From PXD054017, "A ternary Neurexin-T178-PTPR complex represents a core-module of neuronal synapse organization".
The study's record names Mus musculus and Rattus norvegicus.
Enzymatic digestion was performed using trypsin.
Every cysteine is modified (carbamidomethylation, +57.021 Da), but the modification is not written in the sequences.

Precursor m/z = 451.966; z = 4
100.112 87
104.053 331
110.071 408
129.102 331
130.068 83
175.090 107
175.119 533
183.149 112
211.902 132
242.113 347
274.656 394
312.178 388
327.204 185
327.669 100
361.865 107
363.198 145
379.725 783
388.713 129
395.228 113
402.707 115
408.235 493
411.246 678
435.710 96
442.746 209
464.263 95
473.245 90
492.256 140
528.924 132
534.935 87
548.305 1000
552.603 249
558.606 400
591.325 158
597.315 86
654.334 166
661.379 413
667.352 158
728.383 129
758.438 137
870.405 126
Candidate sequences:
1. MAVRPQDHSEGPHTSR [very likely]
Mods: none
Explained intensity: 26%
From protein: Receptor-type tyrosine-protein phosphatase N2 (Ptprn2, Q63475)
Protein positions: 663-678
Taxon: Rattus norvegicus
Stretches of unproven order: V3-H8, S9-E10, P12-H13, T14-S15
Peak identities:
100.112 87 (?)
104.053 331 (imm M)
110.071 408 (imm H)
129.102 331 (?)
130.068 83 (?)
175.090 107 (a2)
175.119 533 (y1)
183.149 112 (?)
211.902 132 (?)
242.113 347 (?)
274.656 394 (?)
312.178 388 (?)
327.204 185 (?)
327.669 100 (y6^2)
361.865 107 (?)
363.198 145 (y3)
379.725 783 (?)
388.713 129 (?)
395.228 113 (?)
402.707 115 (?)
408.235 493 (?)
411.246 678 (?)
435.710 96 (y8^2)
442.746 209 (?)
464.263 95 (?)
473.245 90 (?)
492.256 140 (?)
528.924 132 (?)
534.935 87 (y14^3)
548.305 1000 (?)
552.603 249 (?)
558.606 400 (y15^3)
591.325 158 (?)
597.315 86 (y5)
654.334 166 (y6)
661.379 413 (?)
667.352 158 (?)
728.383 129 (?)
758.438 137 (?)
870.405 126 (y8)